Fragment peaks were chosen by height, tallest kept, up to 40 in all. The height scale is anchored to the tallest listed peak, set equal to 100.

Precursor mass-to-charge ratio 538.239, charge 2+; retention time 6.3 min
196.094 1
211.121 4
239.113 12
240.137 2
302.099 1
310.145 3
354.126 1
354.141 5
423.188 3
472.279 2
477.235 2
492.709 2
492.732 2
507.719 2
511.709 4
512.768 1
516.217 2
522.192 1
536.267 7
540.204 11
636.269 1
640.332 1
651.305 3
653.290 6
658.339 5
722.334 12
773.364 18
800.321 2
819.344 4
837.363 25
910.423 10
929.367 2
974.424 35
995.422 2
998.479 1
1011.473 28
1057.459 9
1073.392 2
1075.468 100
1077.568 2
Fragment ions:
y3: 423.188
y4: 536.267
y5: 651.305
y6: 722.334
y7: 837.363
y8: 974.424
b2: 239.113
b3: 354.141
b5: 540.204
b6: 653.290
b7: 800.321
b8: 929.367
y4-CH4SO: 472.279
y6-CH4SO: 658.339
y7-CH4SO: 773.364
y7-H2O: 819.344
y8-CH4SO: 910.423
b5-H2O: 522.192
a2: 211.121
parent: 1075.468
internal DAD: 302.099
Best match: THDADLM(ox)EK
Probability: 0.99
Alternatives: none
Mods: oxidation on M7
Calculated monoisotopic mass: 1074.4652 Da
Intensity explained: 80%
Backbone bonds with an ion: 8 of 8
Source protein: Protein translocase subunit SecA (secA, B2UPV6)
Protein positions: 418-426
Precursor neutral mass: 1074.463 Da
Order not shown by the fragments: none

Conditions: Sample species: Akkermansia muciniphila ATCC BAA-835. Sample details: strain: ATCC BAA-835; treatment: monoculture; medium: BHI base medium; material: cell pellet; time: 24 h. Digested with trypsin. The peptides were measured on timsTOF Pro.